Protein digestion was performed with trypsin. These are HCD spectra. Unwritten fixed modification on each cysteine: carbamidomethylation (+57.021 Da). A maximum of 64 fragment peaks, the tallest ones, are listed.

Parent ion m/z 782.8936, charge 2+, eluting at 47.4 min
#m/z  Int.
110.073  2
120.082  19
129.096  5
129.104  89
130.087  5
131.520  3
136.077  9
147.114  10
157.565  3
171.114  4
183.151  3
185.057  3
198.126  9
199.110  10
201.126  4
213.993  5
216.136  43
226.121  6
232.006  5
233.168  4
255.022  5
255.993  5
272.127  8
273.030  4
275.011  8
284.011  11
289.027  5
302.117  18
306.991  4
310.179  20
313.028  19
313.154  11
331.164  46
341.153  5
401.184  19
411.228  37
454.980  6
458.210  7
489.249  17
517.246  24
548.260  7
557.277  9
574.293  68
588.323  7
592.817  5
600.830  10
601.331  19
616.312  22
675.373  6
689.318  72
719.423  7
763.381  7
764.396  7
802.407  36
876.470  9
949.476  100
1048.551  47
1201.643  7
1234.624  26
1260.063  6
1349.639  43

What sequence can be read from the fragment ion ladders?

The precursor m/z of 782.8936 at charge 2+ translates to a neutral mass of 1563.773 Da.

y-ion series, C-terminus onward, starting at 19.018 (water plus a proton):
y1 147.114: +128.096 = K
y2 310.179: +163.065 = Y
y3 411.228: +101.049 = T
y4 574.293: +163.065 = Y
y5 689.318: +115.025 = tentatively D
y6 802.407: +113.089 = L/I
y7 949.476: +147.069 = F
y8 1048.551: +99.075 = V
y9 1234.624: +186.073 = W
MH+ minus the last y ion: 330.16 = an unread stretch

We read the b series from the N-terminus, starting from a proton (1.007):
b2 216.136: +215.129 = tentatively K + S, order unknown
b3 331.164: +115.028 = D
b4 517.246: +186.082 = W
b5 616.312: +99.066 = V
b6 763.381: +147.069 = F
b7 876.470: +113.089 = L/I

These singly charged ions give only part of the sequence: [215.129 Da]DWVFL[115.025 Da]YTYK. Mass does not tell L from I, so L stands for either.

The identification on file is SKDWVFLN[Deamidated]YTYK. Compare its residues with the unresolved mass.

Gap 215.129 -> SK (215.127)
Gap 115.025 -> N[Deamidated] (115.027)
Total: 1563.761 Da calculated, 1563.773 Da from the precursor.

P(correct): 99%
Identified fragments:
* 147.114 = y1+
* 310.179 = y2+
* 411.228 = y3+
* 574.293 = y4+
* 689.318 = y5+
* 802.407 = y6+
* 949.476 = y7+
* 1048.551 = y8+
* 1234.624 = y9+
* 216.136 = b2+
* 331.164 = b3+
* 517.246 = b4+
* 616.312 = b5+
* 763.381 = b6+
* 876.470 = b7+
* 129.104 = y1-H2O+
* 130.087 = y1-NH3+
* 198.126 = b2-H2O+
* 199.110 = b2-NH3+
* 313.154 = b3-H2O+
* 489.249 = a4+
* 588.323 = a5+
* 302.117 = DW internal
* 401.184 = DWV internal
* 120.082 = imm. F
* 136.077 = imm. Y